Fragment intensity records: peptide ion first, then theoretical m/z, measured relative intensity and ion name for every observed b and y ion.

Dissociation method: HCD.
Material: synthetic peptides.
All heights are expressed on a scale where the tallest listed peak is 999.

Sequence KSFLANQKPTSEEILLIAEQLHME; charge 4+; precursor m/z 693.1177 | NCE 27
148.060	190	y1
216.134	29	b2
279.101	86	y2
363.203	24	b3
393.676	20	y6++
416.160	381	y3
429.195	67	y7++
476.287	70	b4
485.737	144	y8++
487.584	26	b13+++
525.279	85	b14+++
529.244	184	y4
542.279	45	y9++
547.324	88	b5
562.974	119	b15+++
600.668	104	b16+++
638.363	16	b17+++
657.302	190	y5
661.367	19	b6
662.042	17	b18+++
666.351	75	b12++
730.873	524	b13++
786.345	524	y6
787.415	821	b14++
789.425	91	b7
843.957	999	b15++
857.382	903	y7
900.499	685	b16++
917.520	49	b8
957.041	85	b17++
970.466	407	y8
992.559	40	b18++
1083.550	124	y9

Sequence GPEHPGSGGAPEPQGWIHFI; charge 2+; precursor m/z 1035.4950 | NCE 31
155.081	105	b2
279.170	114	y2
416.229	999	y3
421.183	920	b4
518.236	116	b5
529.313	123	y4
575.257	87	b6
662.289	99	b7
678.302	160	b15++
771.342	241	b16++
772.414	105	y6
776.332	104	b9
825.407	216	y16++
827.884	122	b17++
847.369	458	b10
893.937	99	y17++
896.414	642	b18++
969.948	274	b19++
997.525	662	y8
1073.465	592	b12
1223.621	465	y10
1298.576	147	b14
1355.597	143	b15
1408.701	103	y13
1541.677	277	b16
1552.754	147	y15
1649.807	887	y16
1654.761	573	b17

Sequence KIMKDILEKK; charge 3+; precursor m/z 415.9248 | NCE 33
147.113	999	y1
242.186	102	b2
259.171	72	y4++
275.208	780	y2
308.678	121	b5++
315.713	76	y5++
373.226	130	y6++
373.227	130	b3
404.250	454	y3
437.274	229	y7++
501.322	75	b4
502.794	420	y8++
517.334	893	y4
559.336	253	y9++
616.349	143	b5
630.419	198	y5
729.433	60	b6
745.445	588	y6
873.540	378	y7
1004.581	155	y8

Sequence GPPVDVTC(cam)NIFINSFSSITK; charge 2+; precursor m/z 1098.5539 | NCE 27
155.081	787	b2
248.160	330	y2
252.134	626	b3
466.230	464	b5
535.309	469	y5
565.298	689	b6
666.346	359	b7
883.452	714	y8
996.536	583	y9
1053.503	290	b10
1070.043	262	y19++
1143.604	913	y10
1313.656	310	b12
1530.762	424	y13
1631.810	999	y14
1730.878	447	y15

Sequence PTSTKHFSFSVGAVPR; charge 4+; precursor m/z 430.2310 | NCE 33
136.589	20	y2++
175.119	224	y1
186.124	48	y3++
199.108	116	b2
221.642	8	y4++
250.153	16	y5++
258.145	9	b5++
272.172	773	y2
286.140	12	b3
371.240	288	y3
442.277	185	y4
443.725	43	b8++
499.299	999	y5
515.268	26	b15+++
515.282	26	b5
517.259	58	b9++
560.775	139	b10++
598.367	37	y6
610.309	14	b11++
638.820	34	b12++
886.442	23	b8

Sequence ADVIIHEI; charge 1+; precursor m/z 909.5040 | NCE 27
286.140	269	b3
398.203	999	y3
399.224	523	b4
511.287	350	y4
512.308	213	b5
649.367	479	b6
778.409	655	b7